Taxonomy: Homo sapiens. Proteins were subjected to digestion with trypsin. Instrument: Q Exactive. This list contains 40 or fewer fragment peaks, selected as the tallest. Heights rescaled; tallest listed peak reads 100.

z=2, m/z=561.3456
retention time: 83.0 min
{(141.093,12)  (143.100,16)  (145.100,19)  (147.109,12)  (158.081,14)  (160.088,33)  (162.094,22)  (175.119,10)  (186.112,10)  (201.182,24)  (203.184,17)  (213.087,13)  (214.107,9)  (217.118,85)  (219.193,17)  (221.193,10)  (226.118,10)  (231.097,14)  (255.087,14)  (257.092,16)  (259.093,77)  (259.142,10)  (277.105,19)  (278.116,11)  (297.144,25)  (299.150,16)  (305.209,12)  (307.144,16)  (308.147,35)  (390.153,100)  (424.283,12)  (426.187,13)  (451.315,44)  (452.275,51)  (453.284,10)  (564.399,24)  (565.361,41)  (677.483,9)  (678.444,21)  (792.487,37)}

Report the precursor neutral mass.
Neutral mass: 1120.677 Da; formula: (m/z − 1.00728) × 2.

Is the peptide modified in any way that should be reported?
Yes. Present: an iTRAQ 8-plex tag on the N-terminus.

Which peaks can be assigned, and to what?
217.12 -> y2, 452.28 -> b1, 565.36 -> b2, 678.44 -> b3, 792.49 -> b4, 424.28 -> a1, 305.21 -> intact tag

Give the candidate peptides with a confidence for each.
[iTRAQ8plex]-FILNLPT (95%)

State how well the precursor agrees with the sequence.
That is an error of -2.9 ppm, since the calculated m/z is 561.3472.